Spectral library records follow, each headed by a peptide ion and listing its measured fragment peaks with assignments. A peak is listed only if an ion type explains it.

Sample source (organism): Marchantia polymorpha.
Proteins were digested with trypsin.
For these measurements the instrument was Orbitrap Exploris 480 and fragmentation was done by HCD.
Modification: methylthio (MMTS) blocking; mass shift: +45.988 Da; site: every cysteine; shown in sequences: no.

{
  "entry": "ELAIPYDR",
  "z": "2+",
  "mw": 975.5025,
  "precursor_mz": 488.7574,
  "MZ": [847.468, 734.382, 663.344, 550.261, 533.234, 453.209, 436.182, 376.150, 314.170, 296.160, 290.146, 275.635, 273.119, 261.123, 243.134, 233.128, 225.123, 215.139, 185.129, 175.119, 158.092, 157.133, 157.109, 136.076],
  "int": [1, 33, 10, 100, 10, 5, 3, 4, 11, 10, 2, 13, 3, 3, 23, 5, 5, 44, 2, 27, 2, 8, 1, 1],
  "label": ["y7", "y6", "y5", "y4", "y4-NH3", "y3", "y3-NH3", "int PYD", "b3", "b3-H2O", "y2", "y4++", "y2-NH3", "int PY", "b2", "int PY-CO", "b2-H2O", "a2", "int LA", "y1", "y1-NH3", "int LA-CO", "y1-H2O", "Y immonium"]
}
P(correct): 0.99